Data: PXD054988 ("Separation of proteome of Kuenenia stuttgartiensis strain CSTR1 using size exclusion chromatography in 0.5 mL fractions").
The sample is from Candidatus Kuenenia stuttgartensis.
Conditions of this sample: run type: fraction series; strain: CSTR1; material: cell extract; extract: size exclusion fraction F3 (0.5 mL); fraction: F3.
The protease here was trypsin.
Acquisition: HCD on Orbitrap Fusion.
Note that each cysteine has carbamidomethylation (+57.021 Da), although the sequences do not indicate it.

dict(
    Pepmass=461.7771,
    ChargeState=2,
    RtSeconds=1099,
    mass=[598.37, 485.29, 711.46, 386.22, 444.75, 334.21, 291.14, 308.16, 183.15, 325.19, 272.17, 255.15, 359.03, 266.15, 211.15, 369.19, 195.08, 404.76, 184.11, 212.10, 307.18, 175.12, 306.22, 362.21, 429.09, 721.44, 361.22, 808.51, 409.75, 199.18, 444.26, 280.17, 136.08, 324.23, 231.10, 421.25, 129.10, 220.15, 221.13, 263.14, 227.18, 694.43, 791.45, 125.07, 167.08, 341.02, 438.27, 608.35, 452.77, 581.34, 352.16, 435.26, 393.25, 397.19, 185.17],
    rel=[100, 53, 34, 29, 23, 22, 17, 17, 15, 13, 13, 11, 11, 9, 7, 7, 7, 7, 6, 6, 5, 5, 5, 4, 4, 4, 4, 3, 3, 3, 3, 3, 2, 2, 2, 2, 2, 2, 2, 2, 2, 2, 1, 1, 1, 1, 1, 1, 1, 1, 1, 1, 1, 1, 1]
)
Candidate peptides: {"NPILVNPR": "99%"}
Mods: none | Chemical formula: C41H71N13O11 | Theoretical neutral mass: 921.5396 Da | Mass error: +0.1 ppm | Cleavages seen: 7 of 7 | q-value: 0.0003 | Measured neutral mass: 921.540 Da | Order taken from the database: none
Ion assignments: {"y1": 175.12, "internal PI-CO": 183.15, "a2": 184.11, "b2-NH3": 195.08, "internal IL-CO": 199.18, "internal PI": 211.15, "b2": 212.10, "internal IL": 227.18, "y2-NH3": 255.15, "y2": 272.17, "b3-H2O": 307.18, "b3-NH3": 308.16, "internal PIL": 324.23, "b3": 325.19, "y3-NH3": 369.19, "y3": 386.22, "y7^2+": 404.76, "b4-NH3": 421.25, "b4": 438.27, "precursor-H2O^2+": 452.77, "y4": 485.29, "y5-NH3": 581.34, "y5": 598.37, "y6-NH3": 694.43, "y6": 711.46, "y7": 808.51}